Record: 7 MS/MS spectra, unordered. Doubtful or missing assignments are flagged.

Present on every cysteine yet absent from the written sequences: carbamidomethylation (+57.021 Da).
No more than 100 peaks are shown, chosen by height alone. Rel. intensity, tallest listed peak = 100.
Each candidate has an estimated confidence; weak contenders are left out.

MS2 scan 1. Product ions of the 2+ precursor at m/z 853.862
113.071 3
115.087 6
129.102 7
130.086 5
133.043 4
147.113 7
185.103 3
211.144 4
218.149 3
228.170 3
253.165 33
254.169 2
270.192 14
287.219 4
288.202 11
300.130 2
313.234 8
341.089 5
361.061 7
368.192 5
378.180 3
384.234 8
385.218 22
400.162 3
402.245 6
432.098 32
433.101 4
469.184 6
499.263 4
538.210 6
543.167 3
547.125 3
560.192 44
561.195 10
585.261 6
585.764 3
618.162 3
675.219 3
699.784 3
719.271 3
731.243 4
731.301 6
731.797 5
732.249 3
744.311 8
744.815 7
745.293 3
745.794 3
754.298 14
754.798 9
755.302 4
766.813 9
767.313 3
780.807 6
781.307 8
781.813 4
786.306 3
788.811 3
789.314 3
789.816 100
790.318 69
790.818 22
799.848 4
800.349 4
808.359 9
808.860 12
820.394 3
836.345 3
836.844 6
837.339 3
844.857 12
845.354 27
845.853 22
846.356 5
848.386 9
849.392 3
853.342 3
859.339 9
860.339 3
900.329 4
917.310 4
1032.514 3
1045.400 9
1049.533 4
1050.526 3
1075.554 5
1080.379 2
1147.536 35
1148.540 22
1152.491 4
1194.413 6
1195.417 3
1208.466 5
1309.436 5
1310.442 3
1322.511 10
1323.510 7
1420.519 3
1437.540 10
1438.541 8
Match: LRDNYGELADCCAK with a sodium ion in place of a proton (+21.982 Da); the site is not settled (confidence 90%)
Labelled peaks: y1-H2O 129.102; y1-NH3 130.086; immonium C(cam) 133.043; y1 147.113; y2 218.149; b2-NH3 253.165; b2-NH3 M+1 254.169; b2 270.192; b3-NH3 368.192; y3 378.180; b3 385.218; b4 499.263; y4 538.210; b10++ 585.261; b10++ M+1 585.764; y5 675.219; y12++ 719.271; b12++ 745.293; b12++ M+1 745.794; b13++ 780.807; b13++ M+1 781.307; b13++ M+2 781.813; y13-NH3++ 788.811; y13-NH3++ M+1 789.314; a7 820.394; parent-H2O++ 844.857; parent-NH3++ 845.354; parent-NH3++ M+1 845.853; parent-NH3++ M+2 846.356; b7 848.386; b7 M+1 849.392; y7 859.339; y7 M+1 860.339; b9 1032.514; y9 1045.400; b10-NH3 1152.491; y10 1208.466; y11 1322.511; y11 M+1 1323.510; y12-NH3 1420.519; y12 1437.540; y12 M+1 1438.541

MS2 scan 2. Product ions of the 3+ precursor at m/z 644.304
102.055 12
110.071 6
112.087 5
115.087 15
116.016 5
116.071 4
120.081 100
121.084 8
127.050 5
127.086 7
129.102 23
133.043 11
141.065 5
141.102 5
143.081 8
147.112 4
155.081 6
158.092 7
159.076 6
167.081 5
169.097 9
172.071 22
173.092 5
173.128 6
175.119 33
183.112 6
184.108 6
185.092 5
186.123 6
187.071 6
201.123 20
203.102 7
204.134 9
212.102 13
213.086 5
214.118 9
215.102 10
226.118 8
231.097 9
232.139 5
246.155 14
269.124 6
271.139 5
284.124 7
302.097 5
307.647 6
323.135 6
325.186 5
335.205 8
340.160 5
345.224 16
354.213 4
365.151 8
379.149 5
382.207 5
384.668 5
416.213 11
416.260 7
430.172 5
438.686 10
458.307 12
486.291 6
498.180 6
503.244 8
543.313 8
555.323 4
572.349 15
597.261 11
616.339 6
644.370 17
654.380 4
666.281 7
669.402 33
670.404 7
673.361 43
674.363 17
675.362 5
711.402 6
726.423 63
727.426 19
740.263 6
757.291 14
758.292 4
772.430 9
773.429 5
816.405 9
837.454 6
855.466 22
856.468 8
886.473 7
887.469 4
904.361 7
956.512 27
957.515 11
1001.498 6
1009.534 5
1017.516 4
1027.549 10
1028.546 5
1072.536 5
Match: AAD[Dehydrated]KDNCFATEGPNLVAR (confidence 45%); or AADKD[Dehydrated]NCFATEGPNLVAR (confidence 45%)
Labelled peaks for the leading candidate: immonium E 102.055; immonium R-NH3 112.087; a2 115.087; immonium F 120.081; immonium F M+1 121.084; int(GP-CO) 127.086; immonium C(cam) 133.043; b2 143.081; int(GP) 155.081; y1-NH3 158.092; int(EG-CO) 159.076; int(AT) 173.092; y1 175.119; int(EG) 187.071; int(TE-CO) 203.102; a3 212.102; int(TE-H2O) 213.086; int(D[Dehydrated]K) 226.118; int(TE) 231.097; y2 246.155; int(GPN) 269.124; int(EGP) 284.124; int(PNL) 325.186; y6++ 335.205; y3 345.224; b7++ 379.149; int(GPNL) 382.207; y4 458.307; y5-NH3 555.323; y5 572.349; b6 597.261; y6 669.402; y6 M+1 670.404; y7 726.423; y7 M+1 727.426; b7-NH3 740.263; b7 757.291; b7 M+1 758.292; y8-H2O 837.454; y8 855.466; y8 M+1 856.468; b8 904.361; y9 956.512; y9 M+1 957.515; y10-H2O 1009.534; y10 1027.549; y10 M+1 1028.546

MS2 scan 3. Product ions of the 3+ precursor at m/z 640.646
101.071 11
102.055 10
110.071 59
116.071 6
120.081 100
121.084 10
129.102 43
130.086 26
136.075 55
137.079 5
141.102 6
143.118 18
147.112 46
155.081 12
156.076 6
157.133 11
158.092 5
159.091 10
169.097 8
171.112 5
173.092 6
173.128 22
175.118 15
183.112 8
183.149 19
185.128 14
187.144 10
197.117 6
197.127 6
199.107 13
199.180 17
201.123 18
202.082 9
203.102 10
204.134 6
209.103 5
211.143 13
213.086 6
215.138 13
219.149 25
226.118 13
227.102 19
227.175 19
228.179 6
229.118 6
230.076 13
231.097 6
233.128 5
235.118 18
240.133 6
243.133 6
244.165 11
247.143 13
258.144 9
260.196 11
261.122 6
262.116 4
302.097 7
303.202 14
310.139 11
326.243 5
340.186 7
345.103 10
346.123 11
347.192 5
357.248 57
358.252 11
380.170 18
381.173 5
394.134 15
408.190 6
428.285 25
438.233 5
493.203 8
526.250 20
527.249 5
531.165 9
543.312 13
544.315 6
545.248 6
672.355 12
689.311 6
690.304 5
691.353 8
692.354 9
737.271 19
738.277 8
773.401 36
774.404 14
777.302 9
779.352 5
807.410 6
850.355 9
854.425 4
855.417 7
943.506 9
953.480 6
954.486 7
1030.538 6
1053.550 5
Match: VFNN[Deamidated]DADLSGITEDAPLK (confidence 55%); or VFN[Deamidated]NDADLSGITEDAPLK (confidence 45%)
Labelled peaks for the leading candidate: immonium E 102.055; immonium F 120.081; immonium F M+1 121.084; y1-H2O 129.102; y1-NH3 130.086; y1 147.112; a2 219.149; int(LSG-H2O) 240.133; b2 247.143; int(LSG) 258.144; y2 260.196; int(N[Deamidated]DA) 302.097; int(NN[Deamidated]D) 345.103; int(TED) 346.123; y3 357.248; y3 M+1 358.252; y4 428.285; y5 543.312; y5 M+1 544.315; y6 672.355; y7 773.401; y7 M+1 774.404; b7 777.302; y9 943.506; y10 1030.538

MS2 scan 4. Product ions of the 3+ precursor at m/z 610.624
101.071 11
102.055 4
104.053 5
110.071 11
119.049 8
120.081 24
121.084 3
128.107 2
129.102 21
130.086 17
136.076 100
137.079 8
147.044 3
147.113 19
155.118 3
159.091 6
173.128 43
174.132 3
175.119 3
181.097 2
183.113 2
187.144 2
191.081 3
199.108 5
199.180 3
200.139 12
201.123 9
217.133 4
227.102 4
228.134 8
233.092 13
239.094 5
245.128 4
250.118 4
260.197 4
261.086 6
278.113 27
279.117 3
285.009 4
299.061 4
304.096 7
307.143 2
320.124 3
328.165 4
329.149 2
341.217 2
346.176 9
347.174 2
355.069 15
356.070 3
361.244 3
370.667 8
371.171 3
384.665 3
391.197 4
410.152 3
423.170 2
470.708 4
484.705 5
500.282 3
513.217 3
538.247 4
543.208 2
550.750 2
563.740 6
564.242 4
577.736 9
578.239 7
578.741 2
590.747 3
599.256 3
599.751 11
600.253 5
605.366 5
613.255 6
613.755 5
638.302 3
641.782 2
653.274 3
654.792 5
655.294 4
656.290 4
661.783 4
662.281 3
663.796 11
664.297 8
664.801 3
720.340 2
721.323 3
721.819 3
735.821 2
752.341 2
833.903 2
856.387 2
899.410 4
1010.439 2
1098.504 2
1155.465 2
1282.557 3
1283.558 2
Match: YNILPEAEGEAPFTLK, carrying a calcium ion in place of two protons (+37.947 Da) at an undetermined site (confidence 90%)
Labelled peaks: immonium E 102.055; immonium F 120.081; immonium F M+1 121.084; y1-H2O 129.102; y1-NH3 130.086; immonium Y 136.076; immonium Y M+1 137.079; y1 147.113; a2 250.118; y2 260.197; b2-NH3 261.086; b2 278.113; b2 M+1 279.117; int(PFT-H2O) 328.165; int(NIL) 341.217; int(PFT) 346.176; y3 361.244; b3 391.197; y5 605.366; y12-H2O++ 654.792; y12-H2O++ M+1 655.294; y12++ 663.796; y12++ M+1 664.297; y12++ M+2 664.801; y13++ 720.340; y15++ 833.903

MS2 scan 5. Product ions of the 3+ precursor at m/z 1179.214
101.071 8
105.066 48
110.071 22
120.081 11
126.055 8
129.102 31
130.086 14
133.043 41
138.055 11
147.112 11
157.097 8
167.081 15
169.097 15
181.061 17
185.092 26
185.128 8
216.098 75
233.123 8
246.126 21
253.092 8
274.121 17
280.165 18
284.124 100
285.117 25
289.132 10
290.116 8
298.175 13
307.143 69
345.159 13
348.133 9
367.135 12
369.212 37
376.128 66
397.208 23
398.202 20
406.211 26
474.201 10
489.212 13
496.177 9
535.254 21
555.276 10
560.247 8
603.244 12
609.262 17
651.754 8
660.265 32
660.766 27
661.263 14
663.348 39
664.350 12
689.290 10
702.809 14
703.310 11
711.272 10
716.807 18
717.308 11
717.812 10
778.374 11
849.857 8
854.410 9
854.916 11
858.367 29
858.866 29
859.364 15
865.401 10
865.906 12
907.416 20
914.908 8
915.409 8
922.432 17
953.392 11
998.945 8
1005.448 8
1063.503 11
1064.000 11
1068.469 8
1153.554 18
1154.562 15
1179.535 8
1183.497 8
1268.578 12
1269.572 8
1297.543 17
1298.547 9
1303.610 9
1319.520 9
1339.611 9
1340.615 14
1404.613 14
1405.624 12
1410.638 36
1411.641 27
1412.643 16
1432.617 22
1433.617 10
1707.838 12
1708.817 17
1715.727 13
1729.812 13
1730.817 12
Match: SQCLAEIEHDNIPADLPSIAADFVEDKEVCK and a sodium ion in place of a proton (+21.982 Da), position not fixed by the fragments (confidence 90%)
Labelled peaks: immonium Q 101.071; immonium H 110.071; immonium F 120.081; y1-H2O 129.102; y1-NH3 130.086; immonium C(cam) 133.043; y1 147.112; int(PS-CO) 157.097; int(PS-H2O) 167.081; int(PA) 169.097; int(PS) 185.092; int(LA) 185.128; b2 216.098; int(CL-CO) 246.126; int(HD) 253.092; int(CL) 274.121; int(LPS-H2O) 280.165; int(PAD) 284.124; y2-H2O 289.132; y2-NH3 290.116; int(LPS) 298.175; y2 307.143; int(CLA) 345.159; a3 348.133; int(HDN) 367.135; int(PSIA) 369.212; b3 376.128; int(IPAD) 397.208; y3 406.211; b4 489.212; int(EHDN) 496.177; y4 535.254; int(PSIAAD) 555.276; b5 560.247; b10++ 603.244; b11-NH3++ 651.754; b11++ 660.265; b11++ M+1 660.766; b11++ M+2 661.263; y5 663.348; y5 M+1 664.350; b6 711.272; b12++ 716.807; b12++ M+1 717.308; b12++ M+2 717.812; y6 778.374; b15-NH3++ 849.857; y15++ 854.410; y15++ M+1 854.916; b15++ 858.367; b15++ M+1 858.866; b15++ M+2 859.364; y7 907.416; b16++ 914.908; b16++ M+1 915.409; b8 953.392; b19++ 1063.503; b19++ M+1 1064.000; y9 1153.554; y9 M+1 1154.562; y10 1268.578; y10 M+1 1269.572; b11 1319.520; y11 1339.611; y11 M+1 1340.615; a12 1404.613; a12 M+1 1405.624; b12 1432.617; b12 M+1 1433.617; b15 1715.727

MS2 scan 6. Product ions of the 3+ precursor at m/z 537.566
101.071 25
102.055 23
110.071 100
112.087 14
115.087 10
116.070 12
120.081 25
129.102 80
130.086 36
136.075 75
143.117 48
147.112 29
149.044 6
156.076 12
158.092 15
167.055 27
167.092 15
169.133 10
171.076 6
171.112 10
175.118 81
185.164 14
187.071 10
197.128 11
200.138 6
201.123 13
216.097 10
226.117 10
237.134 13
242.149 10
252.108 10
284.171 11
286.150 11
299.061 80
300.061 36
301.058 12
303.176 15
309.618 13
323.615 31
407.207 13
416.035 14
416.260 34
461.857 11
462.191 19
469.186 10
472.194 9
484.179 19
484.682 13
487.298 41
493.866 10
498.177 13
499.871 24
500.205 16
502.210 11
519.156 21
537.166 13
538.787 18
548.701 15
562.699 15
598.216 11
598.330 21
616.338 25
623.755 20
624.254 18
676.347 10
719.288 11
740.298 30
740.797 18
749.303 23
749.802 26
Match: IGGHGGEYGEEALQR, carrying a calcium ion in place of two protons (+37.947 Da) at an undetermined site (confidence 90%)
Labelled peaks: immonium Q 101.071; immonium E 102.055; immonium H 110.071; immonium R-NH3 112.087; immonium Y 136.075; a2 143.117; y1-NH3 158.092; b2 171.112; y1 175.118; int(GE) 187.071; a3 200.138; int(LQ) 242.149; int(GGH) 252.108; y2-NH3 286.150; y2 303.176; y3 416.260; y12+++ 461.857; y4 487.298; b10++ 498.177; y14+++ 499.871; y14+++ M+1 500.205; y8++ 502.210; b11++ 562.699; b12++ 598.216; y5-H2O 598.330; y5 616.338; y11++ 623.755; y11++ M+1 624.254; y14-H2O++ 740.298; y14-H2O++ M+1 740.797; y14++ 749.303; y14++ M+1 749.802

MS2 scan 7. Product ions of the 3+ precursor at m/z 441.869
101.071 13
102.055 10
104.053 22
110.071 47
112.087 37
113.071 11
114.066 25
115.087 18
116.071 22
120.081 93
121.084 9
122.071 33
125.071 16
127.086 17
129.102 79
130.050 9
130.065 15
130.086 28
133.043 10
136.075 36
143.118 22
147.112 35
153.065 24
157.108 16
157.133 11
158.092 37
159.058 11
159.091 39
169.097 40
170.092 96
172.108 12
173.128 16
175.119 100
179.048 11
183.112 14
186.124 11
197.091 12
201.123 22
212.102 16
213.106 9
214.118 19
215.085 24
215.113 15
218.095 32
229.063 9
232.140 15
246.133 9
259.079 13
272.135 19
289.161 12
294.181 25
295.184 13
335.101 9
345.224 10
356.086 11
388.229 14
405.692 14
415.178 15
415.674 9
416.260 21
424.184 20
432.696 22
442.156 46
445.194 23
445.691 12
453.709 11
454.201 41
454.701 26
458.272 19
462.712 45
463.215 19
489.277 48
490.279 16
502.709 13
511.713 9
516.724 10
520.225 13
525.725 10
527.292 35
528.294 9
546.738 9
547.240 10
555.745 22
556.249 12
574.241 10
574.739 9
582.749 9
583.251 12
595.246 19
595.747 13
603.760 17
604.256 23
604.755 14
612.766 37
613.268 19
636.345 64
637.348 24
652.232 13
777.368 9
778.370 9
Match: VNADNVGAEALGR + a calcium ion in place of two protons (+37.947 Da) (site open) (confidence 90%)
Labelled peaks: immonium R-NH3 112.087; y1-H2O 157.108; y1-NH3 158.092; y1 175.119; a2 186.124; b2-NH3 197.091; b2 214.118; y2-NH3 215.113; y2 232.140; y3 345.224; y8++ 405.692; y4 416.260; y9-H2O++ 453.709; y9-NH3++ 454.201; y9-NH3++ M+1 454.701; y9++ 462.712; y9++ M+1 463.215; y10-NH3++ 511.713; y10++ 520.225; y11-H2O++ 546.738; y11-H2O++ M+1 547.240; y11++ 555.745; y11++ M+1 556.249; y5 583.251; y12-H2O++ 603.760; y12-NH3++ 604.256; y12-NH3++ M+1 604.755; y12++ 612.766; y12++ M+1 613.268

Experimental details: Sampled organism(s): Rattus norvegicus. The study defines the protein composition of scent marks deposited by female rats and compares it with voided urine and clitoral gland extracts to identify the tissue origin of scent proteins. Samples come from Brown Norway and Wistar Han laboratory females and from wild-caught females, and were analysed by label-free quantitative proteomics. Peptides were generated by digestion with trypsin.